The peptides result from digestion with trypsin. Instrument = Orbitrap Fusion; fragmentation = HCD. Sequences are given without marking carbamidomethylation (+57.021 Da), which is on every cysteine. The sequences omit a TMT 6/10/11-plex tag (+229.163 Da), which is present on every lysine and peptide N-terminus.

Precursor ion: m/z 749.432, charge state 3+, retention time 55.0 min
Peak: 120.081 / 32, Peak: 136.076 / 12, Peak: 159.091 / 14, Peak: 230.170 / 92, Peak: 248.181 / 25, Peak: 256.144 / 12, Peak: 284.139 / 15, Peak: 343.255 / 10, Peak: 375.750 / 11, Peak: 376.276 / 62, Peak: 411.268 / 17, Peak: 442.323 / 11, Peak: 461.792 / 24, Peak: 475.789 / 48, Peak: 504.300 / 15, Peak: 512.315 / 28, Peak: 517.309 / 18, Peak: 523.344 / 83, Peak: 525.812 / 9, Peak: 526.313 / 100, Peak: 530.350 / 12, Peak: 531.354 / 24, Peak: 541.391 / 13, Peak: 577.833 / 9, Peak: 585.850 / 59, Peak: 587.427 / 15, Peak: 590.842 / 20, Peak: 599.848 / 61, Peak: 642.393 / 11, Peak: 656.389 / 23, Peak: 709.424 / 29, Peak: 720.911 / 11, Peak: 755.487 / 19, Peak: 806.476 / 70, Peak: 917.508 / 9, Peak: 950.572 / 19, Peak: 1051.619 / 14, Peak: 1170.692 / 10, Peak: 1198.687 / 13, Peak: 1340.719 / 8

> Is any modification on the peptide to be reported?
No, there is none to report.

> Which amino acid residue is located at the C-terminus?
Lysine (K)

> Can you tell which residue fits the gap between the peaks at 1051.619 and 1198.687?
Taking the difference yields 147.068, in agreement with phenylalanine (F), residue mass 147.068.

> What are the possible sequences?
KYAETFLEPWFK
P(correct): 0.99

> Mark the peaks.
376.276: y1, 523.344: y2, 709.424: y3, 806.476: y4, 587.427: b1, 375.750: b2++, 411.268: b3++, 950.572: b4, 475.789: b4++, 1051.619: b5, 526.313: b5++, 1198.687: b6, 599.848: b6++, 656.389: b7++, 720.911: b8++, 917.508: y5-H2O, 517.309: b5-H2O++, 590.842: b6-H2O++, 1170.692: a6, 256.144: internal PW-CO, 284.139: internal PW, 120.081: F immonium, 136.076: Y immonium, 159.091: W immonium, 230.170: cleaved tag

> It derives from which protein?
THUMP domain containing 1 (AABR07005588.1, A0ABK0LET2), residues 178 to 189 (not unique: other genes encoding it, 1).

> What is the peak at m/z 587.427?
m/z 587.427 corresponds to b1, i.e. the first residue (K), charge 1+.